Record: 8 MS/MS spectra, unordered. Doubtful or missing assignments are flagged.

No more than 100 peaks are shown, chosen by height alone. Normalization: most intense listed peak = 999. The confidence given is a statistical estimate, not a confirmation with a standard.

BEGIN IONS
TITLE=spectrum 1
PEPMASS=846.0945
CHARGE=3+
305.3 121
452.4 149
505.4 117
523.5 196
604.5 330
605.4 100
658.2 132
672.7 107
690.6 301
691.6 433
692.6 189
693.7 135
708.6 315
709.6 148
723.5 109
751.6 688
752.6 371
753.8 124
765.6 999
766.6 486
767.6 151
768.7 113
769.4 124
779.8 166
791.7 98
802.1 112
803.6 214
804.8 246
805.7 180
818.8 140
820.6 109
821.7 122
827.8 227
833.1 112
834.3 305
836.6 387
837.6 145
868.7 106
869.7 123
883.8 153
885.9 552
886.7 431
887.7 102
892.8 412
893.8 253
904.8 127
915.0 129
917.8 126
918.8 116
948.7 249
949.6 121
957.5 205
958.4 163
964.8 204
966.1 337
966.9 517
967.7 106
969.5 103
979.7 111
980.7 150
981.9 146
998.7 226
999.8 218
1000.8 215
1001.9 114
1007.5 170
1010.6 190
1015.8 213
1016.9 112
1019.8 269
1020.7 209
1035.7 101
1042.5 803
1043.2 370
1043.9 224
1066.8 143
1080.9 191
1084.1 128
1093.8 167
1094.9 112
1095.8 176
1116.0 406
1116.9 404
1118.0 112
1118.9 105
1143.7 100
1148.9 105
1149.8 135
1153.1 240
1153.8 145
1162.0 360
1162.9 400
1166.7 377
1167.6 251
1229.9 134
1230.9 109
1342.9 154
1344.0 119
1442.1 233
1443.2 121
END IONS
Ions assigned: y3 305.3 | y4 452.4 | y5 523.5 | y7 708.6 | y8 765.6 | y9 836.6 | y17++ 892.8 | y18++ 966.9 | y20++ 1080.9 | y21++ 1162.0 | b4 505.4 | b5 604.5 | b6 751.6 | b8 979.7 | b9 1066.8 | b10 1229.9 | b11 1342.9 | b15++ 885.9 | b19++ 1042.5 | b20++ 1116.0 | b21++ 1166.7 | a7 820.6 | b5 iso1 605.4 | y7 iso1 709.6 | b6 iso1 752.6 | y8 iso1 766.6 | y9 iso1 837.6 | b10 iso1 1230.9 | b11 iso1 1344.0
Candidate peptides:
1. VLYEVFPMSYLVEQ[+0.9840]AGGQAFTGK with an M+1 precursor (confidence 65%)
2. VLYEVFPMSYLVEQAGGQAFTGK with an M+2 precursor (confidence 15%)
3. VLYEVFPMSYLVEQAGGQ[+0.9840]AFTGK with an M+1 precursor (confidence 5%)
Deamidation and a 13C precursor both add about 1 Da.

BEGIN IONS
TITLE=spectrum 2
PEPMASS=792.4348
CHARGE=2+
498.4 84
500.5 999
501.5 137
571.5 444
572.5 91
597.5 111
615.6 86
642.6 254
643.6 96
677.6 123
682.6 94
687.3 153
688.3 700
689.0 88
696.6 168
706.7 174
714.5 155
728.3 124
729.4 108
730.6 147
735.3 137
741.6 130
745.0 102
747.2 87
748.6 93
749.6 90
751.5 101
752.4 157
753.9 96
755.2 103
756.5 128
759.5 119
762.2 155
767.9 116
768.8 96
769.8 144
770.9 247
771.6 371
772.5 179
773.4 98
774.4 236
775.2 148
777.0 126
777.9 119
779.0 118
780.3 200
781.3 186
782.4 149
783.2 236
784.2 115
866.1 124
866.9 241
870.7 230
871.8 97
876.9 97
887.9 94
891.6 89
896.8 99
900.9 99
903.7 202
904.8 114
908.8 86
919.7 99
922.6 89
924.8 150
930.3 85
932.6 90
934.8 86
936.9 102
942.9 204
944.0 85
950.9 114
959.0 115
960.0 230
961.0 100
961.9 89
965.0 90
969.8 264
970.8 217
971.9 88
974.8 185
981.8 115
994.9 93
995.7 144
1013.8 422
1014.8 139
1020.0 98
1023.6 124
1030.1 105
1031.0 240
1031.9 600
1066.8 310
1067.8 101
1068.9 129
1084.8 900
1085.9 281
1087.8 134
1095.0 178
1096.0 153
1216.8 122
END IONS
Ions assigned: y4 500.5 | y5 571.5 | y6 642.6 | y7 771.6 | y8 870.7 | y9 969.8 | y10 1068.9 | b6 615.6 | b10 1013.8 | b11 1084.8 | b7-H2O 696.6 | b10-H2O 995.7 | b11-H2O 1066.8 | y4 iso1 501.5 | y5 iso1 572.5 | y6 iso1 643.6 | y7 iso1 772.5 | y8 iso1 871.8 | b10 iso1 1014.8 | b11-H2O iso1 1067.8 | b11 iso1 1085.9
Candidate peptides:
1. SVTDIVVVEAAPLDR (confidence 99%)
Intensity explained: 34%; Order taken from the database: S1-I5, P12-R15

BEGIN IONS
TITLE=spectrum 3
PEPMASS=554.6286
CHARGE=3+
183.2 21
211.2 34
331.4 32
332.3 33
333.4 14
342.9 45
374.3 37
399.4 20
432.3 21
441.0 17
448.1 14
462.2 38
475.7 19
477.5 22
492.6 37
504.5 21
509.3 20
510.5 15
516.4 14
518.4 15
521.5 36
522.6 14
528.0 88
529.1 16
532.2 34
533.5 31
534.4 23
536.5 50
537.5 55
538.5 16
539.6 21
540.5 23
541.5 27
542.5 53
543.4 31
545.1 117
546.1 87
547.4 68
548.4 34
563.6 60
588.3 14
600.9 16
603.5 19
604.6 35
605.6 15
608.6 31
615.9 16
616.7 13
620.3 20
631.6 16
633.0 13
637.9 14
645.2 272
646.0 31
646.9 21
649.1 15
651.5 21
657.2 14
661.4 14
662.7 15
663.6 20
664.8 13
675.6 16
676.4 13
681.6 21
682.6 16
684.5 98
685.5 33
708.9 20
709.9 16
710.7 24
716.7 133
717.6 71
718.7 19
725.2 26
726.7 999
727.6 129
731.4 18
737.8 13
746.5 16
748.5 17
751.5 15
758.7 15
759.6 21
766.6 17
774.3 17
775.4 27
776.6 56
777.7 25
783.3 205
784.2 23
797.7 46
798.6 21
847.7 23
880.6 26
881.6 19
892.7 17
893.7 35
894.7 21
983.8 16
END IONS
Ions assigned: y4 432.3 | y5 547.4 | y6 684.5 | y7 797.7 | y10++ 528.0 | y11++ 563.6 | y12++ 645.2 | y13++ 726.7 | y14++ 783.3 | b2 211.2 | b3 374.3 | b4 537.5 | b5 608.6 | b4 iso1 538.5 | y6 iso1 685.5 | y7 iso1 798.6
Candidate peptides:
1. PLYYAASVIHDAVSR (confidence 99%)
Intensity explained: 48%; Order taken from the database: A6-V8, A12-R15

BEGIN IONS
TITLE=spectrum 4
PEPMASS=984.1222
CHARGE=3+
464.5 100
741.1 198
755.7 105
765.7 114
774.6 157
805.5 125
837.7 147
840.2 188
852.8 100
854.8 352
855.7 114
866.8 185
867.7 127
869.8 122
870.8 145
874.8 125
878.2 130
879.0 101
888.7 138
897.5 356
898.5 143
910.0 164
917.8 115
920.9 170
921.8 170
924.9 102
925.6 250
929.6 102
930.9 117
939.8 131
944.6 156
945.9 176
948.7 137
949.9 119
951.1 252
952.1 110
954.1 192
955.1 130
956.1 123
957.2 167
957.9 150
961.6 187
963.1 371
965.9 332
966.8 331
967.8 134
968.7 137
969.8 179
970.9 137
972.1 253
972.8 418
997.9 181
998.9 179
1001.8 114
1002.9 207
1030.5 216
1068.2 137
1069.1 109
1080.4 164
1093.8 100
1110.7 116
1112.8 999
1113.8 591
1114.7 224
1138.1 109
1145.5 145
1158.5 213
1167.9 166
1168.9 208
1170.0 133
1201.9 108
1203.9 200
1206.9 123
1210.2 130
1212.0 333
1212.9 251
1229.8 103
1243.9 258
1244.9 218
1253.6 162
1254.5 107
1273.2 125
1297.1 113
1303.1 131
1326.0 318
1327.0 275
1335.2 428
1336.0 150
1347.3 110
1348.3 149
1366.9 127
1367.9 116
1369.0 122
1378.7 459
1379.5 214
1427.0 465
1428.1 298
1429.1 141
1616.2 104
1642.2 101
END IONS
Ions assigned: y17++ 972.8 | y18++ 1030.5 | y20++ 1145.5 | y21++ 1210.2 | y22++ 1253.6 | y23++ 1335.2 | y24++ 1378.7
Candidate peptides:
1. GHSYSEMVN[+0.9840]ESIIEAVDSLNPFM[+15.9949]HAR (confidence 50%)

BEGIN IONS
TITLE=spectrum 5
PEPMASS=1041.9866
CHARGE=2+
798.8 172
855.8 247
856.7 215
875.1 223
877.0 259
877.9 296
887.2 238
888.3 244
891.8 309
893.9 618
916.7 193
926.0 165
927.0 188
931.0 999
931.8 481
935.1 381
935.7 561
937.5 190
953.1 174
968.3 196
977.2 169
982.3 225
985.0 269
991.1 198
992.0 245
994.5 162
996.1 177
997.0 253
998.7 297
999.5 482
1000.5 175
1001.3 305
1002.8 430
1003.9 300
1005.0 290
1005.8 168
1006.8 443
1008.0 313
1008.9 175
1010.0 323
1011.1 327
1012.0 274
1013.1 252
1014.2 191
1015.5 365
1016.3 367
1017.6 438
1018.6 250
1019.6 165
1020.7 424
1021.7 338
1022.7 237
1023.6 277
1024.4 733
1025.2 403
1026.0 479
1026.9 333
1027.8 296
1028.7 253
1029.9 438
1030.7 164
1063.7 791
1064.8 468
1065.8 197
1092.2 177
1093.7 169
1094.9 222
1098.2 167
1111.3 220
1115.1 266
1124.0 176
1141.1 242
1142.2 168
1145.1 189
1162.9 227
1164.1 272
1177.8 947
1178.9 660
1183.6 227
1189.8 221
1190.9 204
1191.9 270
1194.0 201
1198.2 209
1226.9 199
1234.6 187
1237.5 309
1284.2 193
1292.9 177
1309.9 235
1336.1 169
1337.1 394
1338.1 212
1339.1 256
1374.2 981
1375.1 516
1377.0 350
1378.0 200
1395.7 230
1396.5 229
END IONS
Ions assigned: y9 1006.8 | y10 1063.7 | y11 1162.9 | y12 1309.9 | y17++ 891.8 | b10 1020.7 | y9 iso1 1008.0 | b10 iso1 1021.7 | y10 iso1 1064.8
Candidate peptides:
1. TISAGNDDFVGNM[+15.9949]IADAIDK (confidence 50%)

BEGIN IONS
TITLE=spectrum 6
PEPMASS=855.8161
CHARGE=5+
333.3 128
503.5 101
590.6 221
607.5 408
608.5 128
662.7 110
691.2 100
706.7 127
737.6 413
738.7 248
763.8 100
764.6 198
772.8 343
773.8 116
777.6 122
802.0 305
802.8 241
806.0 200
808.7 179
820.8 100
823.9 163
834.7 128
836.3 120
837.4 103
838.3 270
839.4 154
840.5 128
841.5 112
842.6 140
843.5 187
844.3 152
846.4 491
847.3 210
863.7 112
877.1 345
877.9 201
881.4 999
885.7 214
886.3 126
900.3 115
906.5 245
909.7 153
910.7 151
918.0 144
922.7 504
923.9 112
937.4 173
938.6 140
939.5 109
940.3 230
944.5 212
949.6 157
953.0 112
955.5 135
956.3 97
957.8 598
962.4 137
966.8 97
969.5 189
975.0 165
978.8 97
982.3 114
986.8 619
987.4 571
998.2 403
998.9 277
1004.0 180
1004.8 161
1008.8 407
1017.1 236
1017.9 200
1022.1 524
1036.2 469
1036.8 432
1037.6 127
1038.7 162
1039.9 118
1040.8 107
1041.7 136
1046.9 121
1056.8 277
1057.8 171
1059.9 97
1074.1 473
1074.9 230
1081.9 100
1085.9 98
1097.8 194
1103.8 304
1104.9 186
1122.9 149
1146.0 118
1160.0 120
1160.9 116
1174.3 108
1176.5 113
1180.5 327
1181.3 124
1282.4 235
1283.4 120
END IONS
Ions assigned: nothing assigned
Candidate peptides: not identified

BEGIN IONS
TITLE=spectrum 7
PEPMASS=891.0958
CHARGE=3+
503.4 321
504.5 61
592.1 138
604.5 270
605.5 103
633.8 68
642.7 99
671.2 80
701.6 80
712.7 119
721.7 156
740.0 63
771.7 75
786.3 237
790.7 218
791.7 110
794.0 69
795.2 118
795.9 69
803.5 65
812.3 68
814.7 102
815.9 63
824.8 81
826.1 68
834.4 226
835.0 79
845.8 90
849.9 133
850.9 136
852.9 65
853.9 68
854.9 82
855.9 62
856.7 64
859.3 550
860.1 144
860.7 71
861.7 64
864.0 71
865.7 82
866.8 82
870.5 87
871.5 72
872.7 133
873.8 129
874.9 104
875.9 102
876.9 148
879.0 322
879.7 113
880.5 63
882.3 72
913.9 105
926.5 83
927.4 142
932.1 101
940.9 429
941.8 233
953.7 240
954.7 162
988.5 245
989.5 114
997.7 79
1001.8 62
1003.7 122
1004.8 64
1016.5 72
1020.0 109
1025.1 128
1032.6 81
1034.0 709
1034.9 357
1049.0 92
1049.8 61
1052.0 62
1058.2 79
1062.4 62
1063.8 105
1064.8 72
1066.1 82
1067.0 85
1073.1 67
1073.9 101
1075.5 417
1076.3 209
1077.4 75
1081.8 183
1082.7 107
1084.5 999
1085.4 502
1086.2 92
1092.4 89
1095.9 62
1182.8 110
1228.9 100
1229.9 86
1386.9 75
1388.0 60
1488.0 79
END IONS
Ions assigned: y5 503.4 | y6 604.5 | y7 790.7 | y8 953.7 | b11 1182.8 | b11++ 592.1 | b12++ 642.7 | b13++ 671.2 | b14++ 721.7 | b17++ 940.9 | b18++ 1034.0 | b19++ 1084.5 | b14-H2O++ 712.7 | y15-H2O++ or b16++ 859.3 | y5 iso1 504.5 | y6 iso1 605.5 | y7 iso1 791.7 | y8 iso1 954.7
Candidate peptides:
1. LALHGGHYSFVTGTFQ[+0.9840]YWTPGSDK with an M+1 precursor (confidence 75%)
2. LALHGGHYSFVTGTFQYWTPGSDK with an M+2 precursor (confidence 10%)
Deamidation and a 13C precursor both add about 1 Da.

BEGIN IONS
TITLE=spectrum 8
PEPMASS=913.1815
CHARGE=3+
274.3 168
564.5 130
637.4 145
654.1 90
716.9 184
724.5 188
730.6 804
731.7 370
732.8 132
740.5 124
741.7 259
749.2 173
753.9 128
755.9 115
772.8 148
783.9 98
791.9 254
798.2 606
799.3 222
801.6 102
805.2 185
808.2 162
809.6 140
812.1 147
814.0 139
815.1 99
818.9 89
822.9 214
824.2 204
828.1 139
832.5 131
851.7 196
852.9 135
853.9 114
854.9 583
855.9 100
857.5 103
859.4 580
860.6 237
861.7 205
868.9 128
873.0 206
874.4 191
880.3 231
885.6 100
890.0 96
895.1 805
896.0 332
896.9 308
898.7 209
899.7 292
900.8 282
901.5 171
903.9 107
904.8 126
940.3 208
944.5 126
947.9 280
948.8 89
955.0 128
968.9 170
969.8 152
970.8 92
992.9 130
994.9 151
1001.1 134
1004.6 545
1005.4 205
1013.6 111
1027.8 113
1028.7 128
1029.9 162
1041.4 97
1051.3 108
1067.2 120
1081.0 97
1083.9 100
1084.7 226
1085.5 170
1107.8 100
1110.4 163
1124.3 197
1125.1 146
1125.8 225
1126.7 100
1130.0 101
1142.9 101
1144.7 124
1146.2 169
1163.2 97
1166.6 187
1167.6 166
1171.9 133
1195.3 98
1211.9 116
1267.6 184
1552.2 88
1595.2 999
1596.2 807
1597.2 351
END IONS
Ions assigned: nothing assigned
Candidate peptides: none found

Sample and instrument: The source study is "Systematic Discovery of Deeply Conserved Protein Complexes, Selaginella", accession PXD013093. The biological source of the sample is Selaginella moellendorffii. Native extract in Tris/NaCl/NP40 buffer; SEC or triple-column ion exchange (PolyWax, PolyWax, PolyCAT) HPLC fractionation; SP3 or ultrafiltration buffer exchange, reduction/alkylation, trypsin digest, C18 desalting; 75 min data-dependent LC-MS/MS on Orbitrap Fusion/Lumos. The enzyme used for digestion was trypsin. Instrument of acquisition: Orbitrap Fusion Lumos. The fragment scans are low resolution (about ±0.5 m/z).